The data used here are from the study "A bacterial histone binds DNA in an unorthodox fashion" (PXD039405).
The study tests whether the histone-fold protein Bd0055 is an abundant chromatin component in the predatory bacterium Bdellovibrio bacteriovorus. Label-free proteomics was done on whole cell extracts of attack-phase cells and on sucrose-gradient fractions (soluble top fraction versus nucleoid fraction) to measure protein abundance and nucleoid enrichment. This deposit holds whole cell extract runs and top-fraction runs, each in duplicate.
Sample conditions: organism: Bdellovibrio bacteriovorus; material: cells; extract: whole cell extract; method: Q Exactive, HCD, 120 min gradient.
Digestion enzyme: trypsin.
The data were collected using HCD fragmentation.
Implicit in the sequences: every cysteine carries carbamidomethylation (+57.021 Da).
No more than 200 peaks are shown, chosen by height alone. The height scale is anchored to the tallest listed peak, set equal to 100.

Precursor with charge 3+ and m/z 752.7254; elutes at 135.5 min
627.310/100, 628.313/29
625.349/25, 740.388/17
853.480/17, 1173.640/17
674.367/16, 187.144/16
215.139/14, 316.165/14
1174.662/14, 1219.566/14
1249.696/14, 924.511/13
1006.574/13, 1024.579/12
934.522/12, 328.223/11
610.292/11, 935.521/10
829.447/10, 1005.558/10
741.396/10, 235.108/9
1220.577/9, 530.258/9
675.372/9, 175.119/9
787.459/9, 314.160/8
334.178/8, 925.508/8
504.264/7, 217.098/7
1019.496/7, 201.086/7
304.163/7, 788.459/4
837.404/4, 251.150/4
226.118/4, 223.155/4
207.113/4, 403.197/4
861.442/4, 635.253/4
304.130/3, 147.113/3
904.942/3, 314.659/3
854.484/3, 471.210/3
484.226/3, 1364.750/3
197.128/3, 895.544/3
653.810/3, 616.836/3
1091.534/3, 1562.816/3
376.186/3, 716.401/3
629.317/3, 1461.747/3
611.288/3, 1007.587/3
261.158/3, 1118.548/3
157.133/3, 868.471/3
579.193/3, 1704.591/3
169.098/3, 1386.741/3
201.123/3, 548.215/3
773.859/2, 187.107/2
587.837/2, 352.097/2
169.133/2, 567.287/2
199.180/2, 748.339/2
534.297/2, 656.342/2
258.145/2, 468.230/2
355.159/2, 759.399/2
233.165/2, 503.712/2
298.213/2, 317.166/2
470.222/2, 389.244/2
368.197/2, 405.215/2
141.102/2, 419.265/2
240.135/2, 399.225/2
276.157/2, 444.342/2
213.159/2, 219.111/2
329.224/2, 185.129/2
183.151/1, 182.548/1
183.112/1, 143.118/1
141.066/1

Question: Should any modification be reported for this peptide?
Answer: The answer is no.

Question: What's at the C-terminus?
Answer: Residue: arginine (R).

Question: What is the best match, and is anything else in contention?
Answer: TILICSAMEAEIALLPPEER
Assignment confidence: secure
Close rivals: none

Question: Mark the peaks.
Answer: [(157.13, "IA-CO internal"), (175.12, "y1"), (185.13, "IA internal"), (187.14, "a2"), (197.13, "b2-H2O"), (201.09, "EA internal"), (215.14, "b2"), (298.21, "IAL internal"), (304.16, "y2"), (314.16, "y5++"), (314.66, "y5++ isotope"), (328.22, "b3"), (329.22, "b3 isotope"), (530.26, "y4"), (610.29, "y5-NH3"), (627.31, "y5"), (628.31, "y5 isotope"), (629.32, "y5 2nd isotope"), (740.39, "y6"), (741.40, "y6 isotope"), (759.40, "b7"), (853.48, "y7"), (854.48, "y7 isotope"), (924.51, "y8"), (925.51, "y8 isotope"), (1019.50, "b9"), (1219.57, "b11"), (1220.58, "b11 isotope")]